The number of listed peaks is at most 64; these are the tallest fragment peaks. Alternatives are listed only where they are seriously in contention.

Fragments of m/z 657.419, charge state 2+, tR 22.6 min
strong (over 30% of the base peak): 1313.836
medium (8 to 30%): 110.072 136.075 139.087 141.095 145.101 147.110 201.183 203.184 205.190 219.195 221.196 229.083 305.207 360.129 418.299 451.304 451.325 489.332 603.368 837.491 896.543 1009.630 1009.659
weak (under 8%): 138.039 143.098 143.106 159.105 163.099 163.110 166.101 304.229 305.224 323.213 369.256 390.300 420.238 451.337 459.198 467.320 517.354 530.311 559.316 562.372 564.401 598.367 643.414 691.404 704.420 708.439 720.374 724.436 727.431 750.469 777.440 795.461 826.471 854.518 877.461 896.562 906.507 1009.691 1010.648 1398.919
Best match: [+304.2054]-LAGGFLK[+304.2054]
Match probability: 0.90
Mods: an iTRAQ 8-plex tag on the N-terminus and an iTRAQ 8-plex tag on K7
Elemental formula: C48[13C]14H104N14[15N]2O14
Explained intensity: 28%
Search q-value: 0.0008
Order not fixed by the main ion series: none
Peaks accounted for:
mz,ion
451.325,y1+
564.401,y2+
896.543,y6+
418.299,b1+
489.332,b2+
603.368,b4+
390.300,a1+
1313.836,prec+

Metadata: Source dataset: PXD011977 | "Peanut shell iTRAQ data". The biological source of the sample is Arachis hypogaea. The sample: run type: fraction series; material: shell; extract: high-pH reversed-phase peptide fraction; itraq channels: mixed treatment conditions. Proteins were proteolysed with trypsin. The mass spectrometer was TripleTOF 5600.